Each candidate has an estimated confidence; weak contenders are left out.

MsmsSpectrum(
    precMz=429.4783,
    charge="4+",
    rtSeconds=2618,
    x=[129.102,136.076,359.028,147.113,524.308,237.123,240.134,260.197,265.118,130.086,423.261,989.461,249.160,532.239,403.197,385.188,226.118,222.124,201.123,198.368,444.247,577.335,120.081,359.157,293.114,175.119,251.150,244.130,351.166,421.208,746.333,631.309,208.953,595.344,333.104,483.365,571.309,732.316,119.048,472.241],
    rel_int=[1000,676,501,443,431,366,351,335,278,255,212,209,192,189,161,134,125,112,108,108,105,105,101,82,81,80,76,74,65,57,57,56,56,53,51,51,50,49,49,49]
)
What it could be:
1. EKYEVDKDIATYIK	strong
Modified residues: none
Molecular formula: C78H123N17O26
Precursor error: +0.9 ppm
Intensity explained: 73%
Backbone bonds with an ion: 6 of 13
Peak assignments: y1-H2O 129.102, y1-NH3 130.086, Imm-Y 136.076, y1 147.113, internal TY-CO 237.123, b2-H2O 240.134, internal DK 244.130, y2 260.197, internal TY 265.118, internal YE 293.114, internal DKD 359.157, b3-H2O 403.197, b3 421.208, y3 423.261, internal EVDK 472.241, y4 524.308, b4-H2O 532.239, y5-H2O 577.335, y5 595.344, b5-H2O 631.309, b6-H2O 746.333, b8-H2O 989.461

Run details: Sample source (organism): Schistosoma mansoni. The protease used was trypsin.